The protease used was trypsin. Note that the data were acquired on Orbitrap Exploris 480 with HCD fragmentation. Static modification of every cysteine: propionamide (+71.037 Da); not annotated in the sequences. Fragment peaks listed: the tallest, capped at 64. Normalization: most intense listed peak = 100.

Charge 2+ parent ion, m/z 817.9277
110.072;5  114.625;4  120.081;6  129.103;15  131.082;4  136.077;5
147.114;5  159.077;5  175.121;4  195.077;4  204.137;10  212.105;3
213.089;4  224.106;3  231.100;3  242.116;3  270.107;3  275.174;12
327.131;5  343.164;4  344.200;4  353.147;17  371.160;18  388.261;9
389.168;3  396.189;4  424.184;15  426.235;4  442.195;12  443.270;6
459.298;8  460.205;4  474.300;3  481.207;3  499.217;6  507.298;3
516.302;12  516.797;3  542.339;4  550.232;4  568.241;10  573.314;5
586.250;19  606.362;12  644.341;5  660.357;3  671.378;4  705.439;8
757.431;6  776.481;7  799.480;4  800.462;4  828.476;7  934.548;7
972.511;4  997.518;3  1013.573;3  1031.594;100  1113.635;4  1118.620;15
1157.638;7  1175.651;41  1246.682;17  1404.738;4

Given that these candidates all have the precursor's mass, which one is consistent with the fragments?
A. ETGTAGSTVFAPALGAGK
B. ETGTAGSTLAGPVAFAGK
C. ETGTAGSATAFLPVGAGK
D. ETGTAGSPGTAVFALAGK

(D)

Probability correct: 99%
Interpreted peaks:
- 147.11: y1
- 204.14: y2
- 275.17: y3
- 388.26: y4
- 459.30: y5
- 606.36: y6
- 705.44: y7
- 776.48: y8
- 934.55: y10
- 1031.59: y11
- 516.30: y11^2
- 1118.62: y12
- 1175.65: y13
- 1246.68: y14
- 1404.74: y16
- 231.10: b2
- 389.17: b4
- 460.21: b5
- 129.10: y1-H2O
- 1013.57: y11-H2O
- 507.30: y11-H2O^2
- 1157.64: y13-H2O
- 213.09: b2-H2O
- 270.11: b3-H2O
- 371.16: b4-H2O
- 442.20: b5-H2O
- 499.22: b6-H2O
- 586.25: b7-H2O
- 131.08: int. TG-CO
- 159.08: int. TG
- 224.11: int. GSP-H2O
- 242.12: int. GSP
- 343.16: int. SPGT
- 426.24: int. PGTAV
- 120.08: immonium F